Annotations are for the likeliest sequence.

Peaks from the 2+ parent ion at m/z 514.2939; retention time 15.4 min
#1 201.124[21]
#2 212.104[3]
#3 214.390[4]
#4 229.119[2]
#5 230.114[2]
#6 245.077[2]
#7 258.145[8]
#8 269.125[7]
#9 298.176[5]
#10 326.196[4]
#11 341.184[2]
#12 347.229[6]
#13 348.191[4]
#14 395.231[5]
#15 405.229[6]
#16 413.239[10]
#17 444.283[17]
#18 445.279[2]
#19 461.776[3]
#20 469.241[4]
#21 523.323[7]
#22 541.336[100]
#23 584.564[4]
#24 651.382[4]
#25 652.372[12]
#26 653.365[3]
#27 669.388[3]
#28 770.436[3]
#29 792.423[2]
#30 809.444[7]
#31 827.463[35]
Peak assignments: y2+ +K[Lactyl]K 347.229 | y3+ +P 444.283 | y4+ +P 541.336 | y5+ +Q 669.388 | y6+ +T 770.436 | y7+ +G 827.463 | b2+ +SL 201.124 | b3+ +G 258.145 | y4-H2O+ 523.323 | y5-NH3+ 652.372 | y7-H2O+ 809.444 | y7-H2O++ 405.229 | y8-H2O++ 461.776 | b4-H2O+ 341.184 | b5-H2O+ 469.241 | internal TQ-H2O 212.104 | internal TQ 230.114 | internal PK[Lactyl] 298.176 | internal PPK[Lactyl] 395.231
Peptide call: SLGTQPPK[Lactyl]K
ID confidence: highly likely
Also possible: none
Formula: C45H78N12O15
Theoretical neutral mass: 1026.5710 Da
Precursor error: +2.2 ppm
Matched intensity: 84%
Bonds covered: 6 of 8
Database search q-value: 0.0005
Protein match: Nucleolar and coiled-body phosphoprotein 1 (NOLC1, Q14978)
Organism: Homo sapiens
Neutral mass: 1026.573 Da

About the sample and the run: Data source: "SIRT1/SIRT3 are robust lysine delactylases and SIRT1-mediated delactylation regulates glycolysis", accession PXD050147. The sample was prepared from Homo sapiens. The sample: strain: HepG2; material: cells; health: hepatoblastoma; genotype: wild type; extract: lysine lactylation peptide enrichment (pan anti-Kla). The proteins had been digested by trypsin. The measurements used Q Exactive HF as the mass spectrometer and HCD for fragmentation.